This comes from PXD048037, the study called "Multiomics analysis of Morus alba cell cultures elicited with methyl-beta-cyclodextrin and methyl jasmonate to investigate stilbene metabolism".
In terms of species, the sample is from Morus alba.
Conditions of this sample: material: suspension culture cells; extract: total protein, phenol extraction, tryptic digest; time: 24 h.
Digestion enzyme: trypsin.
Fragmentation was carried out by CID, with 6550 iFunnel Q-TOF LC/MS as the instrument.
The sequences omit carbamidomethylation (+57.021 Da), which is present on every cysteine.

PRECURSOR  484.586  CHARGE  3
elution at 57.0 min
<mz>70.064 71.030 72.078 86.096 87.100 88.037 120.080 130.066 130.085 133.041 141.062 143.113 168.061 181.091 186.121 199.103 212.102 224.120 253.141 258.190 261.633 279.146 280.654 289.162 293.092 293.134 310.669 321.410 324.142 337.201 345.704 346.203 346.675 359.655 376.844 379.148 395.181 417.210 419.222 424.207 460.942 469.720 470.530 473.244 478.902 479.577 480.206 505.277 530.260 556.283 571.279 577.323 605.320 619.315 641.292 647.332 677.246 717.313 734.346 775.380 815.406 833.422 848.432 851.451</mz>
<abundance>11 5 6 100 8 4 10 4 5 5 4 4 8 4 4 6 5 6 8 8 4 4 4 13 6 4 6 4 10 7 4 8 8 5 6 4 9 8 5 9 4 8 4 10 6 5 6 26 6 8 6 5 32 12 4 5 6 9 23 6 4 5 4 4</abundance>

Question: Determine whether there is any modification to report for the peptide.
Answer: Modifications to report: none.

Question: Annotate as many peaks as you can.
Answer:
immonium P 70.064
immonium L/I 86.096
immonium L/I+i 87.100
immonium F 120.080
y1-NH3 130.085
int. NP 212.102
y4^2 253.141
b2 324.142
b3 395.181
prec-NH3^3 478.902
y4 505.277
y10-NH3^2 556.283
b10-NH3^2 571.279
a5 577.323
b5 605.320
y5 619.315
y6-NH3 717.313
y6 734.346
b7-H2O 815.406
b7 833.422

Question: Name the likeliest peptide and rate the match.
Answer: WHAPLIDNPNFK (99%)

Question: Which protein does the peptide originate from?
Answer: Calnexin homolog (L484_004691, W9S9M2, Morus notabilis), residues 333 to 344.